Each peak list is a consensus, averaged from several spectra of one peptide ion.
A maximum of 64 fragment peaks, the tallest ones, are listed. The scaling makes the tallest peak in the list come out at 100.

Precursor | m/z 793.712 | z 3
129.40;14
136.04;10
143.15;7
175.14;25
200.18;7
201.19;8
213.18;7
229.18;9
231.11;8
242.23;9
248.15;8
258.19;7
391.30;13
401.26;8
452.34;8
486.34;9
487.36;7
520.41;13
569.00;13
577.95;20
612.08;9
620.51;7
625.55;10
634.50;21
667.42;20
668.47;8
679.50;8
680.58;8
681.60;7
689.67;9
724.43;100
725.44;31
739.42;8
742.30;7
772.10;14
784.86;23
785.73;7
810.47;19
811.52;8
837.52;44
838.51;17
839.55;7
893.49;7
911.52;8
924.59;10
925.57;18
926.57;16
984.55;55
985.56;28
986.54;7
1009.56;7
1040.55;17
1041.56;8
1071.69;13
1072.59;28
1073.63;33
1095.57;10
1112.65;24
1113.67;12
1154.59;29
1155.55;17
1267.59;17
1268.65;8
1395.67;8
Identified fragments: 175.14 is y1 | 391.30 is y3 | 520.41 is y4 | 667.42 is y5 | 724.43 is y6 | 837.52 is y7 | 984.55 is y8 | 1112.65 is y9 | 258.19 is b3 | 810.47 is b9 | 911.52 is b10 | 1040.55 is b11 | 577.95 is b12^2+ | 1267.59 is b13 | 634.50 is b13^2+ | 1395.67 is b14 | 772.10 is b15^2+ | 1095.57 is y9-NH3 | 893.49 is b10-H2O | 569.00 is b12-H2O^2+ | 625.55 is b13-H2O^2+ | 1154.59 is b12 or y21^2+ | 668.47 is y5 isotope | 725.44 is y6 isotope | 811.52 is b9 isotope | 838.51 is y7 isotope | 985.56 is y8 isotope | 1041.56 is b11 isotope | 1113.67 is y9 isotope | 1268.65 is b13 isotope
Likeliest peptide: AGESASHGLTENLQFLGFETDR
ID confidence: almost certain, 99%

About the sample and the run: Sample from Zea mays. Peptides were fragmented with HCD. Low-resolution MS/MS; allow 0.5 m/z on fragment masses.